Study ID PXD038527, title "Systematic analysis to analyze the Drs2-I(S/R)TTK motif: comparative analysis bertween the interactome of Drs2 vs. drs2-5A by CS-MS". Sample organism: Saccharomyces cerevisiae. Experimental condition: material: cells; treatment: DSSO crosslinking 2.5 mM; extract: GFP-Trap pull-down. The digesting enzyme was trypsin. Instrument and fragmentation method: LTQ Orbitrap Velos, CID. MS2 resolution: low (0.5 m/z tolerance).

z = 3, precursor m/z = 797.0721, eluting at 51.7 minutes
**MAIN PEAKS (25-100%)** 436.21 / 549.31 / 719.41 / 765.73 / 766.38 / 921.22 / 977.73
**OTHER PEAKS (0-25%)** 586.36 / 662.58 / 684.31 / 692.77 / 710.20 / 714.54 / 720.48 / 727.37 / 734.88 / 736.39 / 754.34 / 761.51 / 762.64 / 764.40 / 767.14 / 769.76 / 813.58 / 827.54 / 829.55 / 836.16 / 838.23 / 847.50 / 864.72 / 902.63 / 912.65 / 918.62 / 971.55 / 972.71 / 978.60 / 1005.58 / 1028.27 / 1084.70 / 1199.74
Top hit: SALEAEKELLN[Deamidated]GQSAQGIITC[Carbamidomethyl]R - strong
Mods: deamidation on N11 and carbamidomethylation on C21
Elemental formula: C99H169N29O37S
Error: -0.4 ppm
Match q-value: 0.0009
Organism: Saccharomyces cerevisiae
Neutral mass: 2388.194 Da
Matched peaks: 436.21 [y3] | 549.31 [y4] | 692.77 [b13^2] | 710.20 [y13^2] | 719.41 [y6] | 720.48 [y6 M+1] | 727.37 [b14-H2O^2] | 736.39 [b14^2] | 766.38 [y14^2] | 836.16 [b16^2] | 847.50 [y7] | 864.72 [b17^2] | 918.62 [y8] | 921.22 [b18^2] | 971.55 [b9] | 972.71 [b9 M+1] | 977.73 [b19^2] | 1005.58 [y9] | 1028.27 [b20^2] | 1084.70 [b10] | 1199.74 [b11]